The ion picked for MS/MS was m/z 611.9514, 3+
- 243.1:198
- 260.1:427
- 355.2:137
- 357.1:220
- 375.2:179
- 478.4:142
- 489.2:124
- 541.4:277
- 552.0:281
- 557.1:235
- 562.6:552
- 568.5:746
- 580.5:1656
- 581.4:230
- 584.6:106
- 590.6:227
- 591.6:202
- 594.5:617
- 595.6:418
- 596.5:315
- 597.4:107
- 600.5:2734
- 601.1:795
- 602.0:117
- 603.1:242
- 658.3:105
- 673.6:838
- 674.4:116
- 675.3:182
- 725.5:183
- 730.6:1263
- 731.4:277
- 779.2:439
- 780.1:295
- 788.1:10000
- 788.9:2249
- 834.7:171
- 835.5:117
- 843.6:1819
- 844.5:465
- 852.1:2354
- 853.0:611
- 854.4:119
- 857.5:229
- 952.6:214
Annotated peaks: b2 = 260.1; b3-18 = 357.1; y4 = 541.4; y9^2 = 552.0; y14^3 = 568.5; y10^2 = 580.5; y11^2 = 673.6; y12^2 = 730.6; y13^2 = 788.1; y14^2 = 852.1; y7 = 854.4
Ranking:
1. MQDNWGFTELAAH[+57.0215]TR - more likely than not

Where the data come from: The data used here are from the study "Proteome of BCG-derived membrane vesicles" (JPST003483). The sample derives from Mycobacterium tuberculosis variant bovis BCG. Conditions of this sample: strain: BCG; material: membrane vesicles; extract: SDS-PAGE in-gel tryptic digest. Enzyme: trypsin. The instrument in this experiment was LTQ Orbitrap Velos Pro. Fragments were measured at unit resolution, so match them within 0.5 m/z.